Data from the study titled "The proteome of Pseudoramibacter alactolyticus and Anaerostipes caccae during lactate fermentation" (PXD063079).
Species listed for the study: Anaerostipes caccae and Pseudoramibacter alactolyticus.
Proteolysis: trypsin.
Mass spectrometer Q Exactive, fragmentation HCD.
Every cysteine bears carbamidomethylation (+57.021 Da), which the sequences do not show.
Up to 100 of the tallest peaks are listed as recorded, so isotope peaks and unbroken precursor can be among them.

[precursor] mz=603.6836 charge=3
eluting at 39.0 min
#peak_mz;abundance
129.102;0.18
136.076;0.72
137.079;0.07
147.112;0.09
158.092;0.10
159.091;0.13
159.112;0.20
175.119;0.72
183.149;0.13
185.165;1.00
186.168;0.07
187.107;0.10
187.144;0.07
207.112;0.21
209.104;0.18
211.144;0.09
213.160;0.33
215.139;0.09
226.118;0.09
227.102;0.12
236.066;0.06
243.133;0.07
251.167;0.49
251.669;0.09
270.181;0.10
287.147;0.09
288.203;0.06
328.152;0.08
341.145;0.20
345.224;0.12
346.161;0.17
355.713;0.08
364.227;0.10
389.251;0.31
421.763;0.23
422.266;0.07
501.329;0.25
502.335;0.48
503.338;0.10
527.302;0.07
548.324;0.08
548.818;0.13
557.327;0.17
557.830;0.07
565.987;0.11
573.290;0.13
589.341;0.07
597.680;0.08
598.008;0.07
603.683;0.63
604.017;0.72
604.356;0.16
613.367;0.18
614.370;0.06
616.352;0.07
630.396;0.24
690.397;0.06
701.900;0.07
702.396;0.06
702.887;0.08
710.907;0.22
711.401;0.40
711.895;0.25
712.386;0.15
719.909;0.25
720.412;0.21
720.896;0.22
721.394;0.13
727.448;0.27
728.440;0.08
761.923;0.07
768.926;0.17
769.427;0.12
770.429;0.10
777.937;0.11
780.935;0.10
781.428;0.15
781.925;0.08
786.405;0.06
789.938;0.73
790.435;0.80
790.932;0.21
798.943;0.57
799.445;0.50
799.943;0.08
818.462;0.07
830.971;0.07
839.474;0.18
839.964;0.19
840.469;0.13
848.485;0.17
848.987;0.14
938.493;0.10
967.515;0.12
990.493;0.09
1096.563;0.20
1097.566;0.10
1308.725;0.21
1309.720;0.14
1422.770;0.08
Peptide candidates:
  LVGTPLDRDIIDGLRR | 99%
Mods: none | Chemical formula: C78H137N25O24 | Theoretical neutral mass: 1808.0268 Da | Precursor error: +1.2 ppm | Source protein: Glycerol-3-phosphate dehydrogenase (HMP0721_1682, E6MHX7) | Protein positions: 36-51 | Protein's organism: Pseudoramibacter alactolyticus
Peak annotations: y1-NH3 at 158.092; y1 at 175.119; PL-CO internal at 183.149; a2 at 185.165; a2 M+1 at 186.168; PL internal at 211.144; b2 at 213.160; y4++ at 251.167; y4++ M+1 at 251.669; b3 at 270.181; y7++ at 421.763; y7++ M+1 at 422.266; y4 at 501.329; y9-H2O++ at 548.324; y9-NH3++ at 548.818; y9++ at 557.327; y9++ M+1 at 557.830; y15+++ at 565.987; precursor-H2O+++ at 597.680; precursor+++ at 603.683; precursor+++ M+1 at 604.017; precursor+++ M+2 at 604.356; y5 at 616.352; y12-H2O++ at 710.907; y12-NH3++ at 711.401; y12++ at 719.909; y12++ M+1 at 720.412; y13-NH3++ at 761.923; y14-H2O++ at 789.938; y14-NH3++ at 790.435; y14-NH3++ M+1 at 790.932; y14++ at 798.943; y14++ M+1 at 799.445; y14++ M+2 at 799.943; y15-H2O++ at 839.474; y15-NH3++ at 839.964; y15-NH3++ M+1 at 840.469; y15++ at 848.485; y15++ M+1 at 848.987; b9 at 967.515; b12 at 1308.725; b12 M+1 at 1309.720